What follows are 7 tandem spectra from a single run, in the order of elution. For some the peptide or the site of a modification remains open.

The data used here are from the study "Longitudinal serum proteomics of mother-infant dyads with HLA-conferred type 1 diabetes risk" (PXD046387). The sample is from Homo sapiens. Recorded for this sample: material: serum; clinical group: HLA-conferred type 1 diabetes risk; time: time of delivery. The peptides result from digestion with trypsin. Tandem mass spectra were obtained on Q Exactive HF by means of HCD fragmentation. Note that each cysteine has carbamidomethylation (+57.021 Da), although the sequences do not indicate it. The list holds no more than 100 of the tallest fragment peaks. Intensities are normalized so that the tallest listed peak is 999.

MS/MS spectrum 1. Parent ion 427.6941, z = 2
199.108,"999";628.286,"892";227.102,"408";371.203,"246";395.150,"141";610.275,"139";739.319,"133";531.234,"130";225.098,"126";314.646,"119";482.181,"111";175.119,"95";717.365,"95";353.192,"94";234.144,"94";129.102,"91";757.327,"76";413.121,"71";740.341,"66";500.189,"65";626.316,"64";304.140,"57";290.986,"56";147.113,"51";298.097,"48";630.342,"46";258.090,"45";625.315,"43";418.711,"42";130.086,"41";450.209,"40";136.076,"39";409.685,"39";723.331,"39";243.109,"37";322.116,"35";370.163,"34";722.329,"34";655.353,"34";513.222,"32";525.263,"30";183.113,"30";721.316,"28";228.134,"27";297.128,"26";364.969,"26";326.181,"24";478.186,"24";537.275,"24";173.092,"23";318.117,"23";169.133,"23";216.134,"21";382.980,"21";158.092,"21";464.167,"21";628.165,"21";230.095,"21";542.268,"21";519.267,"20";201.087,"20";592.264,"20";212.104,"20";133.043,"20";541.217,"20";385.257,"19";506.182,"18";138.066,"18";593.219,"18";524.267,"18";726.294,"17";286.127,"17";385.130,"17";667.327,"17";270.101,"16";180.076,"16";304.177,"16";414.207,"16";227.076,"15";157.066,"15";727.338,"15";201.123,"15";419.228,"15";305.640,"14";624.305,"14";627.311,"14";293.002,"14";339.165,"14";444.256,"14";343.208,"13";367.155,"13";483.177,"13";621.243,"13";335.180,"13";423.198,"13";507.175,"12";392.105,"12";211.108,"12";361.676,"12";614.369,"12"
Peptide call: PEPCHSK
Conf.: 99%
Lower-ranked matches: n/a
Explained intensity: 68%
Residues whose order the peaks leave open: none
Explained peaks: 199.108 [a2] | 628.286 [y5] | 227.102 [b2] | 371.203 [y3] | 395.150 [internal-PCH] | 610.275 [y5-H2O] | 739.319 [y6-H2O] | 531.234 [y4] | 225.098 [internal-HS] | 314.646 [y5(2+)] | 482.181 [internal-PCHS] | 353.192 [y3-H2O] | 234.144 [y2] | 129.102 [y1-H2O] | 757.327 [y6] | 147.113 [y1] | 298.097 [internal-CH] | 258.090 [internal-PC] | 130.086 [y1-NH3] | 370.163 [y6-H2O(2+)] | 513.222 [y4-H2O] | 216.134 [y2-H2O] | 230.095 [internal-PC-CO] | 133.043 [Imm-C(cam)] | 385.130 [internal-CHS] | 270.101 [internal-CH-CO] | 305.640 [y5-H2O(2+)] | 621.243 [b5]

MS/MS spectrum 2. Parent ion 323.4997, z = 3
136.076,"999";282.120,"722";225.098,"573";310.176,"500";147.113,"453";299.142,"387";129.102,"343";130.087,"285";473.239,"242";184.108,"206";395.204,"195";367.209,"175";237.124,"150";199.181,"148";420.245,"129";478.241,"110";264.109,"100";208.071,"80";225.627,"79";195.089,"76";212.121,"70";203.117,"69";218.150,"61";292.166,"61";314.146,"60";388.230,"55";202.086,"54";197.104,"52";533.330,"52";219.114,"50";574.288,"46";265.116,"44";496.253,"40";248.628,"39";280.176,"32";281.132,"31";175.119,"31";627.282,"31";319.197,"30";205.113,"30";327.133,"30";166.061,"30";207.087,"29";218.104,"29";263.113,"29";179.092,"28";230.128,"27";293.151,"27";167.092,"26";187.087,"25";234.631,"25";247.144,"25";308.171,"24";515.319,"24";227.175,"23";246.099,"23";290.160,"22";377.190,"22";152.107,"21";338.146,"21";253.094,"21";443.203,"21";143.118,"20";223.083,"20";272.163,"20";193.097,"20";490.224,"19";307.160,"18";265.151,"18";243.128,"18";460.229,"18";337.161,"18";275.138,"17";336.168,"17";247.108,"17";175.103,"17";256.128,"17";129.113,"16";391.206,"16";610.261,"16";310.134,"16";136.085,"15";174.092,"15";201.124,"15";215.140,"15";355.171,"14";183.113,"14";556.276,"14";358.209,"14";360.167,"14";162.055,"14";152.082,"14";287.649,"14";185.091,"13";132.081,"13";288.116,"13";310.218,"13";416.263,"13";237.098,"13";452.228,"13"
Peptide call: SHGITYYK
Conf.: 99%
Lower-ranked matches: n/a
Explained intensity: 68%
Residues whose order the peaks leave open: S1-H2
Explained peaks: 136.076 [Imm-Y] | 282.120 [b3] | 225.098 [b2] | 310.176 [y2] | 147.113 [y1] | 129.102 [y1-H2O] | 130.087 [y1-NH3] | 473.239 [y3] | 395.204 [b4] | 367.209 [a4] | 237.124 [y3(2+)] | 478.241 [b5-H2O] | 264.109 [b3-H2O] | 195.089 [internal-HG] | 292.166 [y2-H2O] | 197.104 [a2] | 574.288 [y4] | 265.116 [internal-TY] | 496.253 [b5] | 248.628 [b5(2+)] | 327.133 [internal-YY] | 207.087 [b2-H2O] | 293.151 [y2-NH3] | 167.092 [internal-HG-CO] | 308.171 [internal-HGI] | 377.190 [b4-H2O] | 272.163 [internal-GIT] | 247.108 [internal-TY-H2O] | 215.140 [internal-IT] | 556.276 [y4-H2O] | 287.649 [y4(2+)]

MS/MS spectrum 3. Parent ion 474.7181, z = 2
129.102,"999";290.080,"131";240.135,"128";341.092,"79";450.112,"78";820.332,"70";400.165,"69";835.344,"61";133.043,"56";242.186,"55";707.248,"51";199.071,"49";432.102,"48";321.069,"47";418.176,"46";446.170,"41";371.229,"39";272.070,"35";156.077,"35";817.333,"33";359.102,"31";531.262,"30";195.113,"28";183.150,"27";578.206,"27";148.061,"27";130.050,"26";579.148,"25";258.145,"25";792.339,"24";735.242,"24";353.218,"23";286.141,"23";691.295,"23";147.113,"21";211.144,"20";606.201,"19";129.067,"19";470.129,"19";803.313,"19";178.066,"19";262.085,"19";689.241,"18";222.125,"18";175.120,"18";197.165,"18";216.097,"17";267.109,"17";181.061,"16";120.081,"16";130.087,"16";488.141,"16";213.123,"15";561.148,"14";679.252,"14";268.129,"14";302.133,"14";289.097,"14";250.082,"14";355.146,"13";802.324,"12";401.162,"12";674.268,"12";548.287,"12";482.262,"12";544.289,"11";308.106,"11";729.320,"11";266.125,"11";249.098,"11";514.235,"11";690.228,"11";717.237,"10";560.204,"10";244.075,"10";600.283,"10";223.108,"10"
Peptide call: KICECE[-18.0106]K
Conf.: 85%
Lower-ranked matches: KIECCE[-18.0106]K (confidence 5%)
Explained intensity: 53%
Residues whose order the peaks leave open: C3-E4
Explained peaks (best match): 129.102 [y1-H2O] | 240.135 [y2-H2O] | 820.332 [y6] | 400.165 [y3-H2O] | 133.043 [Imm-C(cam)] | 242.186 [b2] | 707.248 [y5] | 418.176 [y3] | 531.262 [b4] | 258.145 [y2] | 691.295 [b5] | 147.113 [y1] | 803.313 [y6-NH3] | 689.241 [y5-H2O] | 130.087 [y1-NH3] | 802.324 [b6] | 674.268 [b5-NH3] | 514.235 [b4-NH3] | 690.228 [y5-NH3]

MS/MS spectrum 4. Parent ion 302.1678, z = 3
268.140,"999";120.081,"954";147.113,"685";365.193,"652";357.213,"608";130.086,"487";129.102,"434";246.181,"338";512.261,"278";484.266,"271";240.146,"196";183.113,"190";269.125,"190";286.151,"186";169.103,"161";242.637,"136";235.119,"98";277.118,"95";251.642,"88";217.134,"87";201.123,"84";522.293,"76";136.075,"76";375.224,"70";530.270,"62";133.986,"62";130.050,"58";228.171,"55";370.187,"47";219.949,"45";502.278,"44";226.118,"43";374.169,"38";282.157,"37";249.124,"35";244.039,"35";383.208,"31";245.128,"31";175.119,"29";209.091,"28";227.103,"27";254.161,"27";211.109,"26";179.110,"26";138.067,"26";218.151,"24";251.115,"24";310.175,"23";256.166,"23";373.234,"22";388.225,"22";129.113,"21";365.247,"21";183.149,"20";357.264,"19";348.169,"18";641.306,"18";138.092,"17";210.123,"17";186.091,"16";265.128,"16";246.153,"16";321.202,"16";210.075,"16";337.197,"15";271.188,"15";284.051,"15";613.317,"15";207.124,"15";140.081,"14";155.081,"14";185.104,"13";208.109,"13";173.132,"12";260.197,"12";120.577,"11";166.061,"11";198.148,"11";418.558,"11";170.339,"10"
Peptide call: ERPFEVK
Conf.: 99%
Lower-ranked matches: n/a
Explained intensity: 74%
Residues whose order the peaks leave open: none
Explained peaks: 268.140 [b2-H2O] | 120.081 [Imm-F] | 147.113 [y1] | 365.193 [b3-H2O] | 357.213 [y3-H2O] | 130.086 [y1-NH3] | 129.102 [y1-H2O] | 246.181 [y2] | 512.261 [b4-H2O] | 269.125 [b2-NH3] | 286.151 [b2] | 277.118 [internal-FE] | 217.134 [internal-PF-CO] | 522.293 [y4] | 375.224 [y3] | 530.270 [b4] | 228.171 [y2-H2O] | 502.278 [a4] | 374.169 [internal-PFE] | 249.124 [internal-FE-CO] | 383.208 [b3] | 245.128 [internal-PF] | 254.161 [internal-RP] | 179.110 [y3-H2O(2+)] | 310.175 [y5(2+)] | 388.225 [y6(2+)] | 129.113 [Imm-R] | 641.306 [b5-H2O]

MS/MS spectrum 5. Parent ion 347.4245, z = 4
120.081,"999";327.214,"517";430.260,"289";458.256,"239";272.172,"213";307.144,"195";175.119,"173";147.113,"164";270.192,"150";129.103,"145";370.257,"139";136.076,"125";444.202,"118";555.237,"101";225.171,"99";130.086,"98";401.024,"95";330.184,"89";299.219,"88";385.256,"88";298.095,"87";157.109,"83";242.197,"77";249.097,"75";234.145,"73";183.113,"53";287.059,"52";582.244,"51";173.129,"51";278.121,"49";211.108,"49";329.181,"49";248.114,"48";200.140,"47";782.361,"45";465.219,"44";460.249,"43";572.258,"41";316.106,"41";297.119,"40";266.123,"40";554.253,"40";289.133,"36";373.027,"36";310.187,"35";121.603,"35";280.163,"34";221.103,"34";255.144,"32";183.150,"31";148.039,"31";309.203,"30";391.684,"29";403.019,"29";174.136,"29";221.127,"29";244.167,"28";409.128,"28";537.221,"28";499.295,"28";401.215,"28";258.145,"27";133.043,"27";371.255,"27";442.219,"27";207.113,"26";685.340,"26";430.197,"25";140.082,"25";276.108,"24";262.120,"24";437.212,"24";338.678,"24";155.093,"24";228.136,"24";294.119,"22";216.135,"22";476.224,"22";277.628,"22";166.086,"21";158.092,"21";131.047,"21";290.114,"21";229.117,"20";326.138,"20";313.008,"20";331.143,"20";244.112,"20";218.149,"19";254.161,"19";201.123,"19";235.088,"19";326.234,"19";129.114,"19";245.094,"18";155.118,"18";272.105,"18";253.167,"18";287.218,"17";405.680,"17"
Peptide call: unassigned

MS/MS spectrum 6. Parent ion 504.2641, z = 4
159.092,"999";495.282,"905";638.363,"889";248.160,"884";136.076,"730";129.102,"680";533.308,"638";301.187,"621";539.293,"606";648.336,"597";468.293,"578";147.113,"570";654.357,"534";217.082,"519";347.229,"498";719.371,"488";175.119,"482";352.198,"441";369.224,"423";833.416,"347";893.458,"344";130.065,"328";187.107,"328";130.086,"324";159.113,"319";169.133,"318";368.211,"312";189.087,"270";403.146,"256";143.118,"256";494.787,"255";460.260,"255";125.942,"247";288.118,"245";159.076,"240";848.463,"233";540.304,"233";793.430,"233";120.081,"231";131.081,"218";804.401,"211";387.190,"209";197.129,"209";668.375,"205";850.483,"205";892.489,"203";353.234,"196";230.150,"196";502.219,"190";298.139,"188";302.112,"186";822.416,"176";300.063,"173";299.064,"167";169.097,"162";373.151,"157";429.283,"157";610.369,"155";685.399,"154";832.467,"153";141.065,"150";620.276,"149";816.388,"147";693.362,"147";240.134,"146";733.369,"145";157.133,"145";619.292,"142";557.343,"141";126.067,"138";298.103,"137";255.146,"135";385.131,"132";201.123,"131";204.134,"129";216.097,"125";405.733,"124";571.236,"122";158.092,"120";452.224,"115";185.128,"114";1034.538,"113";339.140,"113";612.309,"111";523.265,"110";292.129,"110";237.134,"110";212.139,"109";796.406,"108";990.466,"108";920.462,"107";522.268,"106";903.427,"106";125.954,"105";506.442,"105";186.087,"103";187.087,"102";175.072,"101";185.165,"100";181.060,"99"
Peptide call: ASQGISSYLAWYQQKPGK as its M+2 isotope
Conf.: 99%
Lower-ranked matches: n/a
Explained intensity: 23%
Residues whose order the peaks leave open: A1-S2, Q3-A10
Explained peaks: 159.092 [Imm-W] | 136.076 [Imm-Y] | 129.102 [y1-H2O] | 301.187 [y3] | 147.113 [y1] | 187.107 [y2-NH3] | 130.086 [y1-NH3] | 159.076 [b2] | 848.463 [y7] | 131.081 [a2] | 668.375 [y6-NH3] | 429.283 [y4] | 685.399 [y6] | 141.065 [b2-H2O] | 557.343 [y5] | 204.134 [y2] | 1034.538 [y8]

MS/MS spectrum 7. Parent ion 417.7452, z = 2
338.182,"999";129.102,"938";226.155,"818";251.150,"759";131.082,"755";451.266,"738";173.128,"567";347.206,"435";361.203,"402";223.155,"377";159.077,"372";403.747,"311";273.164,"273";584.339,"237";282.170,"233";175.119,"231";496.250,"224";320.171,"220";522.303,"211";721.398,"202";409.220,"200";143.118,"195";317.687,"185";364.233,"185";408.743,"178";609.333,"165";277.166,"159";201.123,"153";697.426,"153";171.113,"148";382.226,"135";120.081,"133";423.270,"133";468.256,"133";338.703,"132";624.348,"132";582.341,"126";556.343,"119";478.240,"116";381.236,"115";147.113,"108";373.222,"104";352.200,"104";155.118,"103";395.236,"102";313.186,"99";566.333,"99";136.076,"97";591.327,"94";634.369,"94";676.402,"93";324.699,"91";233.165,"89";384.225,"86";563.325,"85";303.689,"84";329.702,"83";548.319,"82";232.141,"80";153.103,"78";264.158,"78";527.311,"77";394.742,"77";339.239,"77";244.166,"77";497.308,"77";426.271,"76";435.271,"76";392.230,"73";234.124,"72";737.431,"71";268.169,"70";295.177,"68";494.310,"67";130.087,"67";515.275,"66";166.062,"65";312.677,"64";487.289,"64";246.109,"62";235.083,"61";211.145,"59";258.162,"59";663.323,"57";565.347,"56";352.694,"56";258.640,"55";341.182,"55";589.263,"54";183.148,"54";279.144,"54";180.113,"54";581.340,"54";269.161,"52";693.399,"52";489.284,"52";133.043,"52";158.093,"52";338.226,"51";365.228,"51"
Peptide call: no peptide assigned